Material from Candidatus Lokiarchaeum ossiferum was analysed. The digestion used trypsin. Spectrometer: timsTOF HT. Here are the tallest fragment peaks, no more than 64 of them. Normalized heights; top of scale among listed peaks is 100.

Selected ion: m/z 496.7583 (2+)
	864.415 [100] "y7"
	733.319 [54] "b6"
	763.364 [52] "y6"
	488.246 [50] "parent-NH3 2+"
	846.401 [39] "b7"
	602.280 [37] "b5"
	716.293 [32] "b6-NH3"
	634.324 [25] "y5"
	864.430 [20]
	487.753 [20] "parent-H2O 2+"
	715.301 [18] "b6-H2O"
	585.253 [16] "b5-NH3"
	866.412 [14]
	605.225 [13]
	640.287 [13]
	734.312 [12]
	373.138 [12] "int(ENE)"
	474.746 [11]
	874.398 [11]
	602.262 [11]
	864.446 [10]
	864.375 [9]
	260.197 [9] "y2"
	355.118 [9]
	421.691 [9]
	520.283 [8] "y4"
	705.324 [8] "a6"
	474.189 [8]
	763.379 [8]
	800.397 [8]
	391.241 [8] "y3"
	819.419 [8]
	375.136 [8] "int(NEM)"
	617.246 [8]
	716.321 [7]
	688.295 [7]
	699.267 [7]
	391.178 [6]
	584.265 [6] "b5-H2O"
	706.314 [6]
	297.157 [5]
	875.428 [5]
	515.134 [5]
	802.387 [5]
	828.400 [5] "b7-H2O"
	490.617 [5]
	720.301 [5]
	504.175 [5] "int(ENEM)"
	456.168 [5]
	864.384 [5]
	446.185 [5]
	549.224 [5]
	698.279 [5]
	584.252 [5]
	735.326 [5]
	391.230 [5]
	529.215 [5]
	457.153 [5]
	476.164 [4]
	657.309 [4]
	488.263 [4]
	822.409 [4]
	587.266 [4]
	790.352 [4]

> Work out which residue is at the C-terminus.
K = lysine.

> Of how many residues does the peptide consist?
8 amino acid residues.

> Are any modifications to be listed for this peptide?
Negative.

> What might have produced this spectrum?
KTENEMLK
Confidence in the match: 99%
Other contenders: none

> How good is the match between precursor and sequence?
Calculated m/z: 496.7577; error: +1.2 ppm.